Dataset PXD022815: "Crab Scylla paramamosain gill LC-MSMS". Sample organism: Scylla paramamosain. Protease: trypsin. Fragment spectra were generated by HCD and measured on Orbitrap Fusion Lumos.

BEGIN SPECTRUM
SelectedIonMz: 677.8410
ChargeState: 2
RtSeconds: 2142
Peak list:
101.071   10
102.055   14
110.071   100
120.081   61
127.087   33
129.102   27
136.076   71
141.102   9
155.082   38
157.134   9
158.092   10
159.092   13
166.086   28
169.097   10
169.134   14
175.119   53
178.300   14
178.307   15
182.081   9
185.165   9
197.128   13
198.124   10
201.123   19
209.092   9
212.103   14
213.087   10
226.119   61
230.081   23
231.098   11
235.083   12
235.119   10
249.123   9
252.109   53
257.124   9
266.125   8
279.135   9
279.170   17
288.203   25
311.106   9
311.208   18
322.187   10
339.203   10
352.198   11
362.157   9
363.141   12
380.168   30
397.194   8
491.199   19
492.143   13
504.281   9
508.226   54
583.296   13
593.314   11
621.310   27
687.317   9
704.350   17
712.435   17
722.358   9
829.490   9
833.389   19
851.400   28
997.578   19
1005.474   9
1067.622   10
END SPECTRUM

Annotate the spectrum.
101.07 = Imm-Q, 102.06 = Imm-E, 110.07 = Imm-H, 120.08 = Imm-F, 127.09 = PG-CO internal, 155.08 = PG internal, 166.09 = y1, 213.09 = TE-H2O internal, 226.12 = PGA internal, 231.10 = TE internal, 235.08 = b2-NH3, 252.11 = b2, 257.12 = QQ internal, 266.13 = HQ internal, 279.17 = y2, 339.20 = PGAL internal, 362.16 = b3-H2O, 363.14 = b3-NH3, 380.17 = b3, 491.20 = b4-NH3, 504.28 = y5, 508.23 = b4, 593.31 = a5, 621.31 = b5, 704.35 = b6-H2O, 722.36 = b6, 833.39 = b7-H2O, 851.40 = b7, 1005.47 = b9

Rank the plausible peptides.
{"NHQQITEPGALF": 0.99}

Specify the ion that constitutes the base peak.
Peak at m/z 110.071, assigned Imm-H: the immonium ion of histidine.

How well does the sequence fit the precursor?
Calculation gives m/z 677.8411, hence an error of -0.2 ppm.

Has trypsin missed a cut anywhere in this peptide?
It has none.